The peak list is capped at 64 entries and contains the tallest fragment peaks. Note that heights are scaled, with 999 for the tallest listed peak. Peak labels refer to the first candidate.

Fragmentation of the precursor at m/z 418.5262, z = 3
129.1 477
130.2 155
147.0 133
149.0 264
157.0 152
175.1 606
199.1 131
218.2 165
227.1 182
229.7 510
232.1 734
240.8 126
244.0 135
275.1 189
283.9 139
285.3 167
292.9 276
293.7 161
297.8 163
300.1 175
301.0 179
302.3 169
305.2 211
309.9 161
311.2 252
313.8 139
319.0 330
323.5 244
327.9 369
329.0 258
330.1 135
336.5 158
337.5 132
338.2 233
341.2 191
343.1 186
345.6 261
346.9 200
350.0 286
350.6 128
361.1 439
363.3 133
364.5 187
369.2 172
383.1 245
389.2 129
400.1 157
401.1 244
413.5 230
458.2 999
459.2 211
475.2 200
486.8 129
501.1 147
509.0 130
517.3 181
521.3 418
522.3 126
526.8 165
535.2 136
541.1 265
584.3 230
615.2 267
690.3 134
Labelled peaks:
  458.2 y4
  232.1 y2
  175.1 y1
  229.7 y4^2+
  361.1 y3
  521.3 y9-H3PO4^2+
  327.9 b9-H3PO4^3+
  615.2 b5
  459.2 y4 isotope
  343.1 y3-H2O
  526.8 y8^2+
Top hit: NSERKT(ph)PEGR
Confidence in the match: very likely, 90%
Other candidates: NS(ph)ERKTPEGR [long shot, 5%]
Positional isomers that this scan does not fully resolve.
Modified residues: phosphorylation on T6
Intensity explained: 33%
Protein: Mitochondrial import receptor subunit TOM70 (Tomm70, Q75Q39)
Protein positions: 83-92
Measured neutral mass: 1252.557 Da

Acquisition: The sample derives from Rattus norvegicus. Sample conditions: strain: Sprague Dawley; material: ventral tegmental area tissue; extract: RIPA lysate, SDS-PAGE in-gel trypsin digest. For these measurements the instrument was Orbitrap Fusion Lumos. Fragment masses are of low resolution, good to about 0.5 m/z.